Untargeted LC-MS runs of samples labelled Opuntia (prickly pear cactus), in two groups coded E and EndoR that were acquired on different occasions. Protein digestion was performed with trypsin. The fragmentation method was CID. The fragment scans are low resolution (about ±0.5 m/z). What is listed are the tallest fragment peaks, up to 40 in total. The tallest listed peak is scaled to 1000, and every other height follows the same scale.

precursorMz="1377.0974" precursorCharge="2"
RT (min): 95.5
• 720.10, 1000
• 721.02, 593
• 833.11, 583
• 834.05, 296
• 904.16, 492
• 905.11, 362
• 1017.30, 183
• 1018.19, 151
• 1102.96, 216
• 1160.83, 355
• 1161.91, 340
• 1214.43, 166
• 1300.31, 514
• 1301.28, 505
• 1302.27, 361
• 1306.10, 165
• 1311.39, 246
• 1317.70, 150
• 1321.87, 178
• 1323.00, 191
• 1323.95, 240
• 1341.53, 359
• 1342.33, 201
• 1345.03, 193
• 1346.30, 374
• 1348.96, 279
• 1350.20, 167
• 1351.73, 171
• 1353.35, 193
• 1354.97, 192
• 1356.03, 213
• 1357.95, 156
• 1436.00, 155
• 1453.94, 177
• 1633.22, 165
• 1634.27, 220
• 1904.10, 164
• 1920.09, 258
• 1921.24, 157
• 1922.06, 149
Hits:
  DQSSFNDYYSDMPWLALPFGDER (possible, 60%)
  something unlisted (possible, 40%)
Observed mass: 2752.180 Da
Peak annotations: 720.10 = y6 | 721.02 = y6 13C | 833.11 = y7 | 834.05 = y7 13C | 904.16 = y8 | 905.11 = y8 13C | 1017.30 = y9 | 1018.19 = y9 13C | 1102.96 = b9-NH3 | 1300.31 = y11 | 1301.28 = y11 13C